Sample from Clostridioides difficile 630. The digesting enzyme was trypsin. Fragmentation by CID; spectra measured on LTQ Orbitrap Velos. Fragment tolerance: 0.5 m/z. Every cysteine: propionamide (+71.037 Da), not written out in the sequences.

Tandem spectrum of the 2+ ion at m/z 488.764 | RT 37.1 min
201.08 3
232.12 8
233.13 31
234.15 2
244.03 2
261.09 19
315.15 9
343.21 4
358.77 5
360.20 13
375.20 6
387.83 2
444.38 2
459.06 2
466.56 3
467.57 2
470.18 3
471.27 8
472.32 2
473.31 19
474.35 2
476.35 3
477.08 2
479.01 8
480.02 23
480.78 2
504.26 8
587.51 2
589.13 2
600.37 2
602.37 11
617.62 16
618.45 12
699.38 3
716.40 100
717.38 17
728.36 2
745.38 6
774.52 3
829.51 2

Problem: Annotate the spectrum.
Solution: 232.12 y2; 233.13 a2; 261.09 b2; 343.21 y3-NH3; 358.77 y6++; 360.20 y3; 375.20 b3; 473.31 y4; 474.35 y4 isotope; 476.35 a4; 480.02 precursor-H2O++; 504.26 b4; 600.37 b5-NH3; 602.37 y5; 699.38 y6-NH3; 716.40 y6; 717.38 y6 isotope; 728.36 b6-NH3; 745.38 b6; 774.52 a7

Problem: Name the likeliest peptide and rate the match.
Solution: FINELQGR
Match confidence: 0.99
Other contenders: none found

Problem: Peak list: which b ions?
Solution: b2, b3, b4 and b6.

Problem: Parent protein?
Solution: Phosphohexomutase (CD630_23180, Q185J2), residues 315 to 322.